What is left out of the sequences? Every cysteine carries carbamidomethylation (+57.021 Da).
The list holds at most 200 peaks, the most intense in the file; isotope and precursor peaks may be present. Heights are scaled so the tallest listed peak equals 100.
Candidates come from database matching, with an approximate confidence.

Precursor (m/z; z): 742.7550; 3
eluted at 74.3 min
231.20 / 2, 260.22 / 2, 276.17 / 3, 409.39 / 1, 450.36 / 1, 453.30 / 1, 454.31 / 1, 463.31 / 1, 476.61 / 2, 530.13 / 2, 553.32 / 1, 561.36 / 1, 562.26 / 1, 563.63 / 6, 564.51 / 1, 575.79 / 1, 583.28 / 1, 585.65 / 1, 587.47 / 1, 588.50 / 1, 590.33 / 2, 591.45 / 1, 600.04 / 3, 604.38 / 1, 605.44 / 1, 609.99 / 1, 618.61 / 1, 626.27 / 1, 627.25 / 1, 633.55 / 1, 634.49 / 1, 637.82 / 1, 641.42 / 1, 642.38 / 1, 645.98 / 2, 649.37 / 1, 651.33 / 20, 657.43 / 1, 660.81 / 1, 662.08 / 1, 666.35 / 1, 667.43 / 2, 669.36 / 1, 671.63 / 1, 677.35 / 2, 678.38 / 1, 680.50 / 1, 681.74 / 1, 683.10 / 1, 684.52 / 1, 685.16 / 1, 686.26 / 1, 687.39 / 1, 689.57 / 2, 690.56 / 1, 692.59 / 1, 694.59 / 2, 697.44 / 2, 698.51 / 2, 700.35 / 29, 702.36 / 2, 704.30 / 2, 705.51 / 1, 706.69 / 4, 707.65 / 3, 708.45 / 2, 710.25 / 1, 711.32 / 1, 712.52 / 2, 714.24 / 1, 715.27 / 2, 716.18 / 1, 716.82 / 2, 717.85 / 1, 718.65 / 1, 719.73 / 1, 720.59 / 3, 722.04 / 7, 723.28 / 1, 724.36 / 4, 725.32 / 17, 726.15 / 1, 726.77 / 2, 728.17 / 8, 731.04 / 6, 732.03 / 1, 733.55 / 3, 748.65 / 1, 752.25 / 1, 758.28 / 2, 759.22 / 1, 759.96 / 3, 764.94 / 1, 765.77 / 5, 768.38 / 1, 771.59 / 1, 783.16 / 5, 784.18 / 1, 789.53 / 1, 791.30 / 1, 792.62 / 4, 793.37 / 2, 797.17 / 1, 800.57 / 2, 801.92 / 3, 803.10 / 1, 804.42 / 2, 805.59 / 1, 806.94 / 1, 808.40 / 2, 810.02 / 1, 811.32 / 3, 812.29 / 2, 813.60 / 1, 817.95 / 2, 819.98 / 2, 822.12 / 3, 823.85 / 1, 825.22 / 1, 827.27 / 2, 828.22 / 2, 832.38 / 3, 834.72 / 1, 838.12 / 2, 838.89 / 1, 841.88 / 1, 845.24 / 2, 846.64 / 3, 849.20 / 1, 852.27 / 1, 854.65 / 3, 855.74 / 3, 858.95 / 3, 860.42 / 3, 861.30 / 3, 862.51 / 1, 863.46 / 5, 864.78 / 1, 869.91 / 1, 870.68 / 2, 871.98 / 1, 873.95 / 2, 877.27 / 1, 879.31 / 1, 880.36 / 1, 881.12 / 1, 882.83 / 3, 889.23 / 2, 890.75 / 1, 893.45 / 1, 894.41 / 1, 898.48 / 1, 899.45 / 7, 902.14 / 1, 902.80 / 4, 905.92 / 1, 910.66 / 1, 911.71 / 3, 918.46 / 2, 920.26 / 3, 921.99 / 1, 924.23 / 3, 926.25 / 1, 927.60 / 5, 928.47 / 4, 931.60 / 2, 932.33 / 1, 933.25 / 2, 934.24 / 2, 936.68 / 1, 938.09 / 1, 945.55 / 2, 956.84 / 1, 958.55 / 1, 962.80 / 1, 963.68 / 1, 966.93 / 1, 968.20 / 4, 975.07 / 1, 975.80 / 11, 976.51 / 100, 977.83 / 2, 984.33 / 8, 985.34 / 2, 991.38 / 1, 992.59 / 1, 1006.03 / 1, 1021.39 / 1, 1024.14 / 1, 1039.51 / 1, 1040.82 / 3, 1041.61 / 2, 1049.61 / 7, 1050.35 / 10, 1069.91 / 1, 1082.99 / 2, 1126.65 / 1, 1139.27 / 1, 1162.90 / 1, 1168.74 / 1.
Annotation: y2 = 260.22; y18^2 = 976.51; y18^3 = 651.33; y19^2 = 1049.61; y19^3 = 700.35; b2 = 276.17; b7 = 725.32; b7 13C = 726.15
Match: KFPGPVVNLSEIQNVKSELK (prob. 0.99)
Chemical formula: C101H168N26O30 | Theoretical neutral mass: 2225.2420 Da | Backbone bonds with an ion: 4 of 19 | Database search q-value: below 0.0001 | Protein: Small muscular protein (Smpx, Q9DC77) | Residues: 59-78 | Order not fixed by the main ion series: P3-V7, N8-E18, L19-K20

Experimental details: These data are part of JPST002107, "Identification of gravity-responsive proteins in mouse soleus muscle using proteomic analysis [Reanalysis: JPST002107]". The biological source of the sample is Mus musculus. Experimental condition: strain: C57BL/6J; material: soleus muscle; treatment: hindlimb unloading. Protease for the digest: trypsin. Spectrometer: LTQ Orbitrap Elite. Fragment m/z values are accurate only to about 0.5.